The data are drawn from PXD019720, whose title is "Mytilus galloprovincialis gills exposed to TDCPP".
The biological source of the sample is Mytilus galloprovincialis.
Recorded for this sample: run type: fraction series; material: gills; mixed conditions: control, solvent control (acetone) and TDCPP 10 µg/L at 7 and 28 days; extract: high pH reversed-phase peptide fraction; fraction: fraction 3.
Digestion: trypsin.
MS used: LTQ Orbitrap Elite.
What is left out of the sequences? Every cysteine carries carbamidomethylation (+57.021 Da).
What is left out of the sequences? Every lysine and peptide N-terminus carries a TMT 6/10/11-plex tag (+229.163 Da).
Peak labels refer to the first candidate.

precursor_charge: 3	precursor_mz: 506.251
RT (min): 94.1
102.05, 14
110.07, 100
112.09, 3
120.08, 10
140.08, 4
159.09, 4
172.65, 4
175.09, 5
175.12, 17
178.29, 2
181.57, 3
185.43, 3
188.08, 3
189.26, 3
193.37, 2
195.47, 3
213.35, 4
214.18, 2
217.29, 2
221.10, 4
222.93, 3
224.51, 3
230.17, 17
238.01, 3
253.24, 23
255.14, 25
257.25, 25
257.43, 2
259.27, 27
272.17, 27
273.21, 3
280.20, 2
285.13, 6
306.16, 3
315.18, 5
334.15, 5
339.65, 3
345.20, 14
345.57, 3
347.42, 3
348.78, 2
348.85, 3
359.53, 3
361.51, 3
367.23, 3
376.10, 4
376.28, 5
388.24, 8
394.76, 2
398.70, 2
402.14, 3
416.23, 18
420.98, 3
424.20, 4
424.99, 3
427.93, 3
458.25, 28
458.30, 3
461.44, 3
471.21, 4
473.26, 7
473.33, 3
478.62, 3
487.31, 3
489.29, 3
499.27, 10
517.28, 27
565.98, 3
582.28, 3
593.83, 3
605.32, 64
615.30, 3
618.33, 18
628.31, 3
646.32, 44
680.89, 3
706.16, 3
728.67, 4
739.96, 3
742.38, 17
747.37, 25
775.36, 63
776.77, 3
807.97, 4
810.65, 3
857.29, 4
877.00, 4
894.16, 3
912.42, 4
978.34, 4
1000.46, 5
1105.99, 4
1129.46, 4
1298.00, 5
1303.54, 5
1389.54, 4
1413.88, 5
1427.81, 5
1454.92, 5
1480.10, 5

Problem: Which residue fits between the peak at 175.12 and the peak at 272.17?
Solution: That is a gap of 97.05, so it matches proline (P) (residue mass 97.05).

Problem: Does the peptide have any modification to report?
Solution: Negative.

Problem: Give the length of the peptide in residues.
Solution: The peptide has 10 residues.

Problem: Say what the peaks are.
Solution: 102.05 E immonium, 110.07 H immonium, 112.09 R-NH3 immonium, 120.08 F immonium, 159.09 W immonium, 175.12 y1, 230.17 intact tag, 255.14 y2-NH3, 272.17 y2, 285.13 int HF, 306.16 int FW-CO, 334.15 int FW, 345.20 b1, 388.24 a2, 416.23 b2, 458.25 y3, 471.21 int HFW, 489.29 a3, 499.27 b3-H2O, 517.28 b3, 605.32 y4, 618.33 a4, 628.31 b4-H2O, 646.32 b4, 742.38 y5, 747.37 a5, 775.36 b5, 912.42 b6, 1000.46 y7

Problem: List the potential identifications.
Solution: DATEEHFWPR
Confidence: confident

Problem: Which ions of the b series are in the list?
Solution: b1, b2, b3, b4, b5 and b6.

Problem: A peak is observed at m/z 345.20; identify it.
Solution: m/z 345.20 is identified as b1, representing the first residue (D), charge 1+.

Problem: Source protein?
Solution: Cytosolic prostaglandin-E synthase (MGAL_10B034793, A0A8B6CE94), residues 102 to 111.

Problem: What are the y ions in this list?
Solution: y1, y2, y3, y4, y5 and y7.